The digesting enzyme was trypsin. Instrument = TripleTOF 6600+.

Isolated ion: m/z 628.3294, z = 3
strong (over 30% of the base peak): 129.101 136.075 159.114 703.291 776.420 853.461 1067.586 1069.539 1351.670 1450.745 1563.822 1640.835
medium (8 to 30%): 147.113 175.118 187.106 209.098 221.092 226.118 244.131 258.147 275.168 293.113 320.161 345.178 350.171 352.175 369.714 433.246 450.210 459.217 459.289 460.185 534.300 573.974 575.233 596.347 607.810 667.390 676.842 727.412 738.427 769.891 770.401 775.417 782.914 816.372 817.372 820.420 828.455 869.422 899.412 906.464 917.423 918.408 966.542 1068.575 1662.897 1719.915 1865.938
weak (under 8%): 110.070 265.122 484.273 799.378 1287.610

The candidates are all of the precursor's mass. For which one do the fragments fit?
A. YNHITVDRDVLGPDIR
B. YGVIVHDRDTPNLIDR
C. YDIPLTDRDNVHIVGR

B: YGVIVHDRDTPNLIDR.

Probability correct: 99%
Assigned peaks:
y1+	175.118
y6+	727.412
y7+	828.455
y10++	607.810
y11+	1351.670
y12+	1450.745
y13+	1563.822
y14+	1662.897
y15+	1719.915
y15+++	573.974
b2+	221.092
b3+	320.161
b4+	433.246
Imm-H	110.070
Imm-Y	136.075